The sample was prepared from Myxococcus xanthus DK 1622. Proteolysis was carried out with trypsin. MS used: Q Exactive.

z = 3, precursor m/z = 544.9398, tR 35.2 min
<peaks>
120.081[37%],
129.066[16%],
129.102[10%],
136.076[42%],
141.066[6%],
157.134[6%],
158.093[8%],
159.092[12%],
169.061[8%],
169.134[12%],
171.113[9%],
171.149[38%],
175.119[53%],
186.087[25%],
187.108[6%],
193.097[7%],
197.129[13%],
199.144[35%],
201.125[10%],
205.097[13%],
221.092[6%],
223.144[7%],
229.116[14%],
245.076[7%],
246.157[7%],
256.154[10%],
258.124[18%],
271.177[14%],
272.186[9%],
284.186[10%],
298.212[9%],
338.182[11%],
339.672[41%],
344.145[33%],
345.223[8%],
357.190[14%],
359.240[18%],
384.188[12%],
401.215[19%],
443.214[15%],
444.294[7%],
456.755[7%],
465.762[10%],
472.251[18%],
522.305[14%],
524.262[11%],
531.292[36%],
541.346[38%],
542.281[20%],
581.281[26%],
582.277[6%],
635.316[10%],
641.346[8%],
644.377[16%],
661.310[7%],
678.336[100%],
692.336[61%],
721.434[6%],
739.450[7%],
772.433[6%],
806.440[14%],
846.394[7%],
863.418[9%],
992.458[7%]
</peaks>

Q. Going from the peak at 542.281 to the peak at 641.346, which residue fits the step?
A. A residue mass of 99.068, that of valine (V), matches the observed gap of 99.065.

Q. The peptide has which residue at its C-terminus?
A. Residue: arginine (R).

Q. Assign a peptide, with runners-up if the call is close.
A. VVVEDVEGQPGWYR (almost certain)

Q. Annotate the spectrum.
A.
136.076,Imm-Y
158.093,y(1)-NH3
159.092,Imm-W
171.149,a(2)
175.119,y(1)
186.087,int(GQ)
199.144,b(2)
201.125,int(VE-CO)
229.116,int(VE)
245.076,int(ED)
298.212,b(3)
338.182,y(2)
339.672,y(5)^2
344.145,int(VED)
443.214,int(VVED)
524.262,y(3)
542.281,b(5)
581.281,y(4)
641.346,b(6)
661.310,y(5)-NH3
678.336,y(5)
846.394,y(7)-NH3
863.418,y(7)
992.458,y(8)

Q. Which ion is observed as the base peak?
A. The m/z 678.336 peak is y(5), meaning the last 5 residues (PGWYR), charge 1+.

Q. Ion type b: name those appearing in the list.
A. b2, b3, b5 and b6.

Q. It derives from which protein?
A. Type VI secretion protein (MXAN_4808, Q1D304), residues 454 to 467.